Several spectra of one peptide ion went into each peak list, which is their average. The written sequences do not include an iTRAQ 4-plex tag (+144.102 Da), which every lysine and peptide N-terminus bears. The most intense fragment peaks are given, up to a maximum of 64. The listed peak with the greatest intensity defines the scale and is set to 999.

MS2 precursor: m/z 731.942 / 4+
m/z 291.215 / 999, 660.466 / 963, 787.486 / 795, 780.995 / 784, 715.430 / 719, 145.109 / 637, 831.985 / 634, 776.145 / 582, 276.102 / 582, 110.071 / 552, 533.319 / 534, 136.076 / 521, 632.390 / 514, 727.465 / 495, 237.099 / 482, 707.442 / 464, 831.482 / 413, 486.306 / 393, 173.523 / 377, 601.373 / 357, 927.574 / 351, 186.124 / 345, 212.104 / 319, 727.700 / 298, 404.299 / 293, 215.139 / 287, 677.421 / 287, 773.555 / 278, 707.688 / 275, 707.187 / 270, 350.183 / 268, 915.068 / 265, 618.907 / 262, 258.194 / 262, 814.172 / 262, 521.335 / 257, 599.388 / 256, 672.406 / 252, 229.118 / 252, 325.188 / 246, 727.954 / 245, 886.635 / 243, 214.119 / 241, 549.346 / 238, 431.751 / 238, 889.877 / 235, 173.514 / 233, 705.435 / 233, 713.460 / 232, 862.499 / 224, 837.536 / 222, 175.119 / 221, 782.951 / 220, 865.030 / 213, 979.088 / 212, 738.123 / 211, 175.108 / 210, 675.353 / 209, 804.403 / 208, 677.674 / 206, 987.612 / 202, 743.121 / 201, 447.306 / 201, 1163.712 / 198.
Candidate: FLAGVTFASGGVLPNIHNVLLPKK (very likely)
Modifications: only the fixed ones | Formula: C130[13C]9H226N33[15N]3O32 | Theoretical neutral mass: 2923.7377 Da | Share of listed intensity explained: 35% | Order not shown by the fragments: F1-G4, T6-A8, S9-V12, P14-I16, H17-V19, P22-K23
Annotated peaks:
  291.215 y1
  660.466 y3
  773.555 y4
  886.635 y5
  618.907 y8^2
  780.995 y11^2
  837.536 y12^2
  987.612 y16^2
  533.319 b4
  632.390 b5
  715.430 b6-H2O
  862.499 b7-H2O
  214.119 GGV internal
  325.188 LPN internal
  675.353 PNIHNV internal
  110.071 immonium H
  145.109 cleaved tag

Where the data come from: Organism of origin: Plasmodium falciparum. Tandem mass spectra were obtained by HCD.